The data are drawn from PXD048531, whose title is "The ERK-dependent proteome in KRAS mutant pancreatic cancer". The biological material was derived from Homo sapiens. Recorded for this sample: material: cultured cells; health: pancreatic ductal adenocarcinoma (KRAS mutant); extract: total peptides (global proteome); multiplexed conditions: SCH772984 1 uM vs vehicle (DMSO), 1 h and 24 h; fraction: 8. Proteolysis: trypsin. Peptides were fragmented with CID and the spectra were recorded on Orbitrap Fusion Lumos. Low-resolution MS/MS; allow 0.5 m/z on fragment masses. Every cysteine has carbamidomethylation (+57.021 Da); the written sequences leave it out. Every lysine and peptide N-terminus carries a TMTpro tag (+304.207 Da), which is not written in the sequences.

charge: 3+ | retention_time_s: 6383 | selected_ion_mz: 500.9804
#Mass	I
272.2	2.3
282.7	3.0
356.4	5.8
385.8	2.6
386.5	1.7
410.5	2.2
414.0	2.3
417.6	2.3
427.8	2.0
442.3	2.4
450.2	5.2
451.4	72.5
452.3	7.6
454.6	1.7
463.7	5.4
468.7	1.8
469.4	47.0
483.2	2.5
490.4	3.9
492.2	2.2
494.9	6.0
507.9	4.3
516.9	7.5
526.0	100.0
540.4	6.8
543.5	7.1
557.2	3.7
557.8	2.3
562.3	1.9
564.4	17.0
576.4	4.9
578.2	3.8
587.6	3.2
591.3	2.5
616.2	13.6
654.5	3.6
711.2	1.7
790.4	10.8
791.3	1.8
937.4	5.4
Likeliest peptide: SIGDIFLK
Reliability: 60%
Could also be: GSLLDFLK 20%
Another sequence also explains some of the peaks.
Assigned peaks for the first candidate: 526.0 -> b7^2+, 451.4 -> y1, 469.4 -> b6^2+, 564.4 -> y2, 790.4 -> b5, 452.3 -> y1 isotope, 937.4 -> b6, 282.7 -> y2^2+, 562.3 -> b3, 791.3 -> b5 isotope